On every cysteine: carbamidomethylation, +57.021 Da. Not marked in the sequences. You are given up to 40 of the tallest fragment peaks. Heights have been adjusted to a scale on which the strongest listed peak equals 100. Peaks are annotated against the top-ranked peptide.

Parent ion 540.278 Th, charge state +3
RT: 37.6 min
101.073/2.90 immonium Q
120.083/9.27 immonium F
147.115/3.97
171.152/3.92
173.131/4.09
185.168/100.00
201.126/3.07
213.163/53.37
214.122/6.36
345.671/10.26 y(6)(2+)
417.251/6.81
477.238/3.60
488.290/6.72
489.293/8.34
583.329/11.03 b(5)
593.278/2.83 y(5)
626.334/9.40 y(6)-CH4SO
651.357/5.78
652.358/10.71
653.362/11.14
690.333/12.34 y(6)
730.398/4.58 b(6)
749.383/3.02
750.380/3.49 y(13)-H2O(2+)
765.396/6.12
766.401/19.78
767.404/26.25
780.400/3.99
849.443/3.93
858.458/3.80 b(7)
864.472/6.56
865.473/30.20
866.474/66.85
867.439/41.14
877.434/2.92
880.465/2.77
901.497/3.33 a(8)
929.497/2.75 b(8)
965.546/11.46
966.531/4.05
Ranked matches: {"TRPVEFQAPGVM[Oxidation]DR": "90%"}
Formula: C69H111N21O22S | Monoisotopic mass: 1617.7933 Da | Explained intensity: 14% | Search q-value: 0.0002 | Protein match: ATP synthase subunit alpha (atpA, A0A1D2K0N9) | Taxon: Brochothrix thermosphacta | Observed mass: 1617.812 Da | Residues whose order the peaks leave open: T1-E5, G10-R14
Another precursor seems to contribute: IVVNYAGNVK/2 at m/z 538.82, with y(1) 147.115, b(2) 213.163, y(4) 417.251, y(5) 488.290, y(6) 651.357, y(7) 765.396, y(8) 864.472

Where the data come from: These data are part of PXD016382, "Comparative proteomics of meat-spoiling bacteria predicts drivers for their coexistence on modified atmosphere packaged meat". Sample details: material: bacterial cells; medium: meat simulation medium; time: exponential growth phase. Digestion was done with trypsin. Tandem mass spectra were obtained on Q Exactive HF-X by means of HCD fragmentation.